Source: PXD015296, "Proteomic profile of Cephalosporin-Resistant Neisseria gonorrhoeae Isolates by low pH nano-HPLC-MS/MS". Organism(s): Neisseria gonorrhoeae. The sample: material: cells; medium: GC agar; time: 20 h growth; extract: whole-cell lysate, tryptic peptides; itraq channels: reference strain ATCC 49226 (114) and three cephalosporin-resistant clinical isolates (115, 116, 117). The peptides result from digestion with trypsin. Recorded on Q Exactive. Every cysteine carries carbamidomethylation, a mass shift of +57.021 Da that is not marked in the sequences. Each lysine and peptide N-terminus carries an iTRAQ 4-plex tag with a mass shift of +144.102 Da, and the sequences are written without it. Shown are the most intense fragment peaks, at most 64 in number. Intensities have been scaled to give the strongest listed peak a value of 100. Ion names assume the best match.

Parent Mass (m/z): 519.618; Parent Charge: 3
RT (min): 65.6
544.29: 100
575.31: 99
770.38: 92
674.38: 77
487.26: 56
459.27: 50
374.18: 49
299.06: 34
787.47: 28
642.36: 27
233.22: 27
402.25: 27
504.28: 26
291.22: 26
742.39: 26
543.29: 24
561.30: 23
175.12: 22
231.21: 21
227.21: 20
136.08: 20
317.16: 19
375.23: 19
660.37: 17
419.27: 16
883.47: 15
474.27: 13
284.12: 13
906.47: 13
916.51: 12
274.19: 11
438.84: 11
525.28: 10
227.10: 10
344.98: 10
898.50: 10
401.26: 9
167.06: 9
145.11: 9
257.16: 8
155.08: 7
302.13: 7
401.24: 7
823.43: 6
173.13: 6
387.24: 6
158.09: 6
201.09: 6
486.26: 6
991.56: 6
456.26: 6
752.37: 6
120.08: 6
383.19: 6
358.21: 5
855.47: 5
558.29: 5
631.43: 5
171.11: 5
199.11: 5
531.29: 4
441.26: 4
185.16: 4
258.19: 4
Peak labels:
b5+ 544.29
y5+ 575.31
b7+ 770.38
y6+ 674.38
b4+ 487.26
a4+ 459.27
b3+ 374.18
y7+ 787.47
y4+ 504.28
a7+ 742.39
y1+ 175.12
b2+ 317.16
y3+ 375.23
b8+ 883.47
GPE internal 284.12
y8+ 916.51
y2+ 274.19
PE internal 227.10
y8-H2O+ 898.50
whole tag 145.11
y2-NH3+ 257.16
GP internal 155.08
AET internal 302.13
y1-NH3+ 158.09
AE internal 201.09
y4-H2O+ 486.26
b7-H2O+ 752.37
y3-NH3+ 358.21
a8+ 855.47
y5-NH3+ 558.29
GI internal 171.11
PE-CO internal 199.11
Suggested sequence: GDGIGPEIVAETVR
P(correct): 99%
Elemental formula: C64[13C]3H113N18[15N]O23; Backbone bonds with an ion: 12 of 13; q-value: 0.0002; Protein match: 3-isopropylmalate dehydrogenase (leuB, Q5F8T6); Residues the ladder does not order: G1-D2